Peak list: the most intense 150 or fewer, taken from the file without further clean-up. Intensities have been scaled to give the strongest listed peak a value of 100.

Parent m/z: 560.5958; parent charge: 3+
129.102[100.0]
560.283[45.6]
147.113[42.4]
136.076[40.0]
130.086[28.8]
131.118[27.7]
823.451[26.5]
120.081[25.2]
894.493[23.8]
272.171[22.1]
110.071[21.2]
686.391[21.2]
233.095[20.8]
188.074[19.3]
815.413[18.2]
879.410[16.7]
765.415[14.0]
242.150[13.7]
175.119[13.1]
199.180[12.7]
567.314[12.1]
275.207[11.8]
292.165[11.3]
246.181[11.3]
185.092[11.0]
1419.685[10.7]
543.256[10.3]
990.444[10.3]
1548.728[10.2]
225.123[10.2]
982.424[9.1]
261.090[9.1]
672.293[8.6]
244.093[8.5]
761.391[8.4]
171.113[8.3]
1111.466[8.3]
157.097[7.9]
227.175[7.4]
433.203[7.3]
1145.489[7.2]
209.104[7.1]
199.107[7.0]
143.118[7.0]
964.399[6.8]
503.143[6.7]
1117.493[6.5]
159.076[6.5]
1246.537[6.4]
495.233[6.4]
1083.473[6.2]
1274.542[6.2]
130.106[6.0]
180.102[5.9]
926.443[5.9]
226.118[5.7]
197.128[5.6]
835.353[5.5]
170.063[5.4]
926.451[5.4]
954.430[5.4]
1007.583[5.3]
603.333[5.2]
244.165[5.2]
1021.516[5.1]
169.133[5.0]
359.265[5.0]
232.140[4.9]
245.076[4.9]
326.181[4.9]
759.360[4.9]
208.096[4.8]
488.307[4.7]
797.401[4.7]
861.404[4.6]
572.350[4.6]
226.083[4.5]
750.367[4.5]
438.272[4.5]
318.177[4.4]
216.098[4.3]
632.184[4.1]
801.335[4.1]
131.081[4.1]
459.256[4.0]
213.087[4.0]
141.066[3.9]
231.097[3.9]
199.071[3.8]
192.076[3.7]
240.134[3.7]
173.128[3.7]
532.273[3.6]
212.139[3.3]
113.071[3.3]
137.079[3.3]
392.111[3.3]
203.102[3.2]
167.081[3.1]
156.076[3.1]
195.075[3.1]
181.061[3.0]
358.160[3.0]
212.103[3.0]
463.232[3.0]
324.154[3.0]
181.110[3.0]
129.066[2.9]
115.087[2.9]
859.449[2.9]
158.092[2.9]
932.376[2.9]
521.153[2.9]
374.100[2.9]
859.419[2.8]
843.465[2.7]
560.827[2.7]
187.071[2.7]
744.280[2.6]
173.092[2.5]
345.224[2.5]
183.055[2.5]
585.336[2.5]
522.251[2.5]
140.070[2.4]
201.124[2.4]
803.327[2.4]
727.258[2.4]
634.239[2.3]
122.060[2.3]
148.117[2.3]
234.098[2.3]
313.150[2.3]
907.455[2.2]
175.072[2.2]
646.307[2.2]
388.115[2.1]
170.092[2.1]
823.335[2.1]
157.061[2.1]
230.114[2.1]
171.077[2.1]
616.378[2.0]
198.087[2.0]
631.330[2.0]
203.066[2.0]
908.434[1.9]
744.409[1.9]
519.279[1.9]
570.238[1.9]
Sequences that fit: {"MEAAREDEYFYKK": "90%"}
Share of listed intensity explained: 28% | Measured neutral mass: 1678.766 Da
Labelled peaks: y1 = 147.113, y2 = 275.207, y3 = 438.272, y4 = 585.336, y11 = 1419.685, y12 = 1548.728, b2 = 261.090, b7 = 803.327, b8 = 932.376, y1-H2O = 129.102, y1-NH3 = 130.086, a2 = 233.095, imm F = 120.081, imm Y = 136.076, y1-H2O iso1 = 130.106, imm Y iso1 = 137.079, y1 iso1 = 148.117, a2 iso1 = 234.098

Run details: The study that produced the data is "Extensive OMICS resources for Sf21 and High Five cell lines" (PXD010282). The study covers Spodoptera frugiperda and Trichoplusia ni. Sample conditions: strain: Sf21; material: cells; extract: tryptic peptides, high pH reversed-phase prefractionated; method: MaxQuant Andromeda peak list, HCD FTMS. Protease used: trypsin. The software merged each recognised isotope cluster into one peak at charge 1.